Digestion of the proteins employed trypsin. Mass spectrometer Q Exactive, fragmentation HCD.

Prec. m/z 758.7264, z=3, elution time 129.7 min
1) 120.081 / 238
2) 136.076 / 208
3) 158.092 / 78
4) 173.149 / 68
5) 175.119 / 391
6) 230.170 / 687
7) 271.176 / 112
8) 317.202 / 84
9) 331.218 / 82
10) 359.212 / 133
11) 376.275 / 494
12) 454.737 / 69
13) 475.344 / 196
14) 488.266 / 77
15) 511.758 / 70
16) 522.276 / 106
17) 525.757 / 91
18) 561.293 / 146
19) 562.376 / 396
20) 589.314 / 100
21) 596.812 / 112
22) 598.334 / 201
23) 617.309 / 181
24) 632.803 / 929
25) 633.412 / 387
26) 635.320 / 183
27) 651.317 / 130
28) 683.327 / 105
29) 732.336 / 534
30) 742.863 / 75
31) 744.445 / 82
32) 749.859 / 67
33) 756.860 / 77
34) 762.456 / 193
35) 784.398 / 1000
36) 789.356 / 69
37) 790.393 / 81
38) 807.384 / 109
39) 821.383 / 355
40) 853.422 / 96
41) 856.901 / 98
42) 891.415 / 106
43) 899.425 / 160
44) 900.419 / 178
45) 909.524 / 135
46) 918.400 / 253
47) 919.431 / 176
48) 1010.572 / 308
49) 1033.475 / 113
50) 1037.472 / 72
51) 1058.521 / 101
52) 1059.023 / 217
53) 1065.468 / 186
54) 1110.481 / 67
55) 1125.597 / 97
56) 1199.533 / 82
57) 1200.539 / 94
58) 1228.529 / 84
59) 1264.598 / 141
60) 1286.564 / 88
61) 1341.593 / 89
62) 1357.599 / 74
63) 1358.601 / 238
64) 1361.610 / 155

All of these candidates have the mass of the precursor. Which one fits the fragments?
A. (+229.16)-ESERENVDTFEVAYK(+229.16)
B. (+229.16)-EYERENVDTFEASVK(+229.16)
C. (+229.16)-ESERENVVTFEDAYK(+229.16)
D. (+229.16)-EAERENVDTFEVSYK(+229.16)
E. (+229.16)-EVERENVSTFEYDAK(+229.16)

Answer: B
b and y ions with a match: 2 for A, 19 for B, 2 for C, 2 for D and 2 for E.

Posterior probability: 0.99
Fragment matches: {"376.275": "y1", "475.344": "y2", "562.376": "y3", "633.412": "y4", "762.456": "y5", "909.524": "y6", "1010.572": "y7", "1125.597": "y8", "359.212": "b1", "522.276": "b2", "651.317": "b3", "525.757": "b6++", "1264.598": "b8", "632.803": "b8++", "683.327": "b9++", "756.860": "b10++", "821.383": "b11++", "856.901": "b12++", "900.419": "b13++", "744.445": "y5-H2O", "790.393": "b4-NH3", "919.431": "b5-NH3", "1033.475": "b6-NH3", "891.415": "b13-H2O++", "331.218": "a1", "120.081": "imm(F)", "136.076": "imm(Y)", "230.170": "whole tag"}